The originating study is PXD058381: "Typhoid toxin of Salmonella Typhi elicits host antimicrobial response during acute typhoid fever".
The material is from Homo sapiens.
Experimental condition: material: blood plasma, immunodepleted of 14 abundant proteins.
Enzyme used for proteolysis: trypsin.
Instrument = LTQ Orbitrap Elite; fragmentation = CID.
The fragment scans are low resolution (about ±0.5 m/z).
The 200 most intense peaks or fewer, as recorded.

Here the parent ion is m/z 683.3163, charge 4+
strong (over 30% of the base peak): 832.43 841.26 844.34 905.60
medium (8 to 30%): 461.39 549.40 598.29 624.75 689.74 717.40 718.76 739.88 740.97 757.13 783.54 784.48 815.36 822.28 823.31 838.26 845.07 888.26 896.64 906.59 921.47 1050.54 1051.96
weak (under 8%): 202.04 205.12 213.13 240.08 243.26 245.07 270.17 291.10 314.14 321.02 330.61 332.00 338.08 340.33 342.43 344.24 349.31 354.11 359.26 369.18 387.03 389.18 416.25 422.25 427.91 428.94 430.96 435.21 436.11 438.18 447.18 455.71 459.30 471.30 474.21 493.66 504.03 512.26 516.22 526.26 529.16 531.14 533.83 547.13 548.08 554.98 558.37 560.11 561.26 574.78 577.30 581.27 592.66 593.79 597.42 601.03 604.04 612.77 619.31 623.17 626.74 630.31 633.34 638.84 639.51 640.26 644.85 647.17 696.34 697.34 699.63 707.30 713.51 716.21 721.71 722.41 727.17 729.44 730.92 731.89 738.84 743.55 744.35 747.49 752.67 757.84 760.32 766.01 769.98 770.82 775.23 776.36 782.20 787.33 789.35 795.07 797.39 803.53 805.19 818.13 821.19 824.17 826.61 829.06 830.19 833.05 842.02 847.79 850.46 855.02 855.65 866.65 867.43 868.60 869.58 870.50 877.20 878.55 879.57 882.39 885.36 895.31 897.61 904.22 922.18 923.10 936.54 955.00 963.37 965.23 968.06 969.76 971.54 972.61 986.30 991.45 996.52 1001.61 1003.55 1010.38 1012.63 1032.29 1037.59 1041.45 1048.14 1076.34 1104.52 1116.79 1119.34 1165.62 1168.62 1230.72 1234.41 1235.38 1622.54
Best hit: SLGEC(cam)C(cam)DVEDSTTC(cam)FN(deam)AKGPLLKK
Match confidence: weak, 50%
Other contenders: none close
Observed mass: 2729.236 Da
Marked peaks: 461.39 is b8^2+, 547.13 is b5, 548.08 is b5 isotope, 598.29 is y5, 689.74 is y12^2+, 718.76 is b13-H2O^2+, 739.88 is y13^2+, 783.54 is y7 or y14^2+, 822.28 is b7, 832.43 is y15-H2O^2+ or y15-NH3^2+, 838.26 is y22-H2O^3+, 841.26 is y15^2+, 844.34 is y22^3+, 896.64 is y16-H2O^2+, 905.60 is y16^2+, 921.47 is b8, 955.00 is y17^2+, 1012.63 is y18^2+, 1050.54 is b9